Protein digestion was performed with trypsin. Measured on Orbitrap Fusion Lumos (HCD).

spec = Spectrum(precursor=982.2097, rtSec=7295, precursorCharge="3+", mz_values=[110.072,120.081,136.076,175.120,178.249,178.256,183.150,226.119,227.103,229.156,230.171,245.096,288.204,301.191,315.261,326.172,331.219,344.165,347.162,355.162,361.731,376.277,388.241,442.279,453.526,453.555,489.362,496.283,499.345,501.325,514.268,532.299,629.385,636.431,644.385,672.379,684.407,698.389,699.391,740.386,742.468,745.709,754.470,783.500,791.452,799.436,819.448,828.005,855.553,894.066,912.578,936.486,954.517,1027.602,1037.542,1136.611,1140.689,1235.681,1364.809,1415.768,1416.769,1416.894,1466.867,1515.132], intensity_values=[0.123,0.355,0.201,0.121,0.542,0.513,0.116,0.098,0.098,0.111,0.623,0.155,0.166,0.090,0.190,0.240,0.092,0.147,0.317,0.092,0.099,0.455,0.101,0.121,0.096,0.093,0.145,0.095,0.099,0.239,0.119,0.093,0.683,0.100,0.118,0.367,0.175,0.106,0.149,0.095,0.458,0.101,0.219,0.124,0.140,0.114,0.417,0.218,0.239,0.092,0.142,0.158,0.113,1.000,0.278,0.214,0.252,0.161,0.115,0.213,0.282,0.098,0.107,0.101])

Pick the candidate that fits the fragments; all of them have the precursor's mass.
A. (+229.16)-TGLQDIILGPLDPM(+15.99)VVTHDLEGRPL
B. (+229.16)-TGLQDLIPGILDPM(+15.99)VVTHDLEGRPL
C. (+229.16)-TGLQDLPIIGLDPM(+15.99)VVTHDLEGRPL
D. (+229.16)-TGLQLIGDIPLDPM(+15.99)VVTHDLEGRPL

Option D, (+229.16)-TGLQLIGDIPLDPM(+15.99)VVTHDLEGRPL. For the b and y ions, the match counts are 14 for A, 13 for B, 13 for C and 18 for D.

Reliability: 0.85
Runners-up: (+229.16)-TGLQLIGDIPLDP(+15.99)MVVTHDLEGRPL (0.15)
Assigned peaks (top candidate): [(1027.602, "b8"), (629.385, "b4"), (230.171, "intact tag"), (742.468, "b5"), (1416.769, "y13-CH4SO M+1"), (1037.542, "y9"), (1140.689, "b9"), (326.172, "internal-DIP"), (501.325, "b3"), (855.553, "b6"), (1136.611, "y10"), (1415.768, "y13-CH4SO"), (684.407, "y6"), (1235.681, "y11"), (936.486, "y8"), (344.165, "internal-PM(+15.99)V"), (912.578, "b7"), (110.072, "immonium H"), (442.279, "y4"), (799.436, "y7"), (229.156, "y2"), (388.241, "b2"), (740.386, "y13²⁺"), (331.219, "b1")]